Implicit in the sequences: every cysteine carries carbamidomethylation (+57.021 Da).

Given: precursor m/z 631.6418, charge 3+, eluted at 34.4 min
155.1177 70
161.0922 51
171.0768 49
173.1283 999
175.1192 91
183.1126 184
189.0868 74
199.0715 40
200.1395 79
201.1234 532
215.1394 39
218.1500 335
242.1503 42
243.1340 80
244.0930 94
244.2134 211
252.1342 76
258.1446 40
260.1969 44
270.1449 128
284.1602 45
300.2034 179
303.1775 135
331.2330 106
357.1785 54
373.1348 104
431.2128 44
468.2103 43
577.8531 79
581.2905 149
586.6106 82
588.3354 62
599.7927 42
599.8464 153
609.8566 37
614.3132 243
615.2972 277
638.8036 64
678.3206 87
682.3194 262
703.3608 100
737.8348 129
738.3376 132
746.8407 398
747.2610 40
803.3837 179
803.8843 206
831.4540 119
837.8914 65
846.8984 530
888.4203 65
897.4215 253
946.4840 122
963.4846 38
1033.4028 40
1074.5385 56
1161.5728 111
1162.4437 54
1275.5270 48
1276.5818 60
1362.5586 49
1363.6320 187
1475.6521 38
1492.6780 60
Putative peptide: VTSLESDSQDKDEQIAK
Est. probability: 0.99
Lower-ranked matches: nothing close
PTMs: none
Elemental formula: C77H129N21O34
Calculated monoisotopic mass: 1891.9011 Da
Mass error: +1.3 ppm
Share of listed intensity explained: 73%
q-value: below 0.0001
Organism: Entamoeba histolytica
Measured neutral mass: 1891.904 Da
Assigned peaks: 161.0922: internal-TS-CO, 171.0768: internal-TS-H2O, 173.1283: a(2), 183.1126: b(2)-H2O, 189.0868: internal-TS, 200.1395: y(2)-H2O, 201.1234: b(2), 215.1394: internal-LE-CO, 218.1500: y(2), 242.1503: internal-QI, 243.1340: internal-LE, 244.0930: internal-QD, 270.1449: b(3)-H2O, 331.2330: y(3), 373.1348: internal-DEQ, 431.2128: internal-TSLE, 581.2905: y(10)++, 588.3354: y(5), 638.8036: y(11)++, 682.3194: y(12)++, 703.3608: y(6), 737.8348: y(13)-H2O++, 738.3376: y(13)-H2O++ iso1, 746.8407: y(13)++, 803.3837: y(14)++, 803.8843: y(14)++ iso1, 831.4540: y(7), 837.8914: y(15)-H2O++, 846.8984: y(15)++, 888.4203: y(16)-H2O++, 897.4215: y(16)++, 946.4840: y(8), 1074.5385: y(9), 1161.5728: y(10), 1363.6320: y(12), 1475.6521: y(13)-NH3, 1492.6780: y(13)

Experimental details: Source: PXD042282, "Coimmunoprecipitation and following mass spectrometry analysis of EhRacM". The analysed material came from Entamoeba histolytica HM-1:IMSS. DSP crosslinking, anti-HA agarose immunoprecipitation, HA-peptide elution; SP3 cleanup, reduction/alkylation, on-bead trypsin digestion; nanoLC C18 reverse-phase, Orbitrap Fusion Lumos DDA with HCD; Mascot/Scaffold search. Peptides were generated by digestion with trypsin. MS/MS acquired on Orbitrap Fusion Lumos.